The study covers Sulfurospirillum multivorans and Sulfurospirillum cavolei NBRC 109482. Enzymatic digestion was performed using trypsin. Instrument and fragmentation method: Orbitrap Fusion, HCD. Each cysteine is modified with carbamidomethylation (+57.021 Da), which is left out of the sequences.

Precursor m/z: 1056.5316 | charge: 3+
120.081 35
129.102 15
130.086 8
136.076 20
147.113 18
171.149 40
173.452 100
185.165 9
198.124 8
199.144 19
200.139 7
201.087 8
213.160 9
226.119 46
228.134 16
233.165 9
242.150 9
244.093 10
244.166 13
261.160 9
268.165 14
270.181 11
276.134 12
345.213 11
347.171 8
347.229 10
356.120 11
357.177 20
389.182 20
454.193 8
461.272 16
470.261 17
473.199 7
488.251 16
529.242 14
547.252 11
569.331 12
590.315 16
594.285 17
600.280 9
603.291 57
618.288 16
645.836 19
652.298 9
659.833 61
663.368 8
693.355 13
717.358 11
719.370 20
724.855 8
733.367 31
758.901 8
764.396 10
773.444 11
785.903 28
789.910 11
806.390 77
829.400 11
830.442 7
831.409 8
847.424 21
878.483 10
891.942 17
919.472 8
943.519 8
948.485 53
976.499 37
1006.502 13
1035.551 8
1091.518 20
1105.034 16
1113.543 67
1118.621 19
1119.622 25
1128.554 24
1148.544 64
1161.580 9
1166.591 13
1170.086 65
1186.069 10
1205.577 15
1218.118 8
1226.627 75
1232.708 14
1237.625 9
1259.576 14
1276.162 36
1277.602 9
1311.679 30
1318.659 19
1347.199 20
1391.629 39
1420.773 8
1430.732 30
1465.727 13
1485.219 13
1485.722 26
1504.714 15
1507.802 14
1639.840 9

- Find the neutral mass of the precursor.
  3166.573 Da, found by subtracting 1.00728 from the m/z and multiplying the difference by 3.

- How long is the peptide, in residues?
  The peptide is 28 residues long.

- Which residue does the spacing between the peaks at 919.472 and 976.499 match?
  Gap of 57.027 observed, consistent with residue mass 57.021 for glycine (G).

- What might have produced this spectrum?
  VVPQYVFGHFTQLFIDQGDGISEENSIK 99%

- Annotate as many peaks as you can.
  147.113 -> y1; 347.229 -> y3; 461.272 -> y4; 590.315 -> y5; 806.390 -> y7; 919.472 -> y8; 976.499 -> y9; 1091.518 -> y10; 1148.544 -> y11; 1391.629 -> y13; 1504.714 -> y14; 1485.219 -> y26++; 199.144 -> b2; 758.901 -> b13++; 129.102 -> y1-H2O; 130.086 -> y1-NH3; 1259.576 -> y12-NH3; 693.355 -> b12-H2O++; 171.149 -> a2; 357.177 -> int IDQ; 389.182 -> int PQY; 488.251 -> int VPQY; 120.081 -> immonium F; 136.076 -> immonium Y; 1485.722 -> y26++ M+1

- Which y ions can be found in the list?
  y1, y3, y4, y5, y7, y8, y9, y10, y11, y13, y14 and y26.

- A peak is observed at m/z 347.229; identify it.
  mz=347.229; ion=y3; description=the last 3 residues (SIK), charge 1+